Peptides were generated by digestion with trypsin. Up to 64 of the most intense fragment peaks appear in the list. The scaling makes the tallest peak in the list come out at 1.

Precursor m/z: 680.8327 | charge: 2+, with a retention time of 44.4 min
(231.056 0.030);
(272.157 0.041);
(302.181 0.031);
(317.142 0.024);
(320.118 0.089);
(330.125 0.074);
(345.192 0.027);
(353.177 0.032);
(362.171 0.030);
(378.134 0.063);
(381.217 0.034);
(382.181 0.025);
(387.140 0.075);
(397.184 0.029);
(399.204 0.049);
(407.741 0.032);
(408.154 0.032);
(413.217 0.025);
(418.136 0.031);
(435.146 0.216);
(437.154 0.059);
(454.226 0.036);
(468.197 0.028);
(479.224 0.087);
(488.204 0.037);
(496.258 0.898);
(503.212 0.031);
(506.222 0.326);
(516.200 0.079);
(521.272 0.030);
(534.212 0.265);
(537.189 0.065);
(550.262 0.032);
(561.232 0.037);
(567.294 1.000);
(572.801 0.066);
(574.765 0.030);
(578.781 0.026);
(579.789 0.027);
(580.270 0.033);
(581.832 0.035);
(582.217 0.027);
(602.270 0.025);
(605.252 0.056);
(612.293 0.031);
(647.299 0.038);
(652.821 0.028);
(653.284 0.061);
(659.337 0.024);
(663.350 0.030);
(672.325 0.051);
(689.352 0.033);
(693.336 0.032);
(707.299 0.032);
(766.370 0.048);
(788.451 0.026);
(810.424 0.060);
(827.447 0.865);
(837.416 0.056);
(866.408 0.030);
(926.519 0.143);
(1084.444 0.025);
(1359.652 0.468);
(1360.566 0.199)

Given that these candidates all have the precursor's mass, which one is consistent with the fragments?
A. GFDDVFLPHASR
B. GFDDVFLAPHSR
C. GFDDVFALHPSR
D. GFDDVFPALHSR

The answer is GFDDVFLAPHSR, option B.

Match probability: 0.99
Explained peaks:
y5	567.294
y4	496.258
y7	827.447
a5	506.222
b5	534.212
b4	435.146
y8	926.519
b3	320.118
y4-NH3	479.224
b5-H2O	516.200
int. DDV	330.125
y7-NH3	810.424
prec-NH3++	672.325
y3	399.204
b10++	550.262
y9++	521.272
int. DD	231.056
y6-NH3	663.350
y10++	578.781
y3-NH3	382.181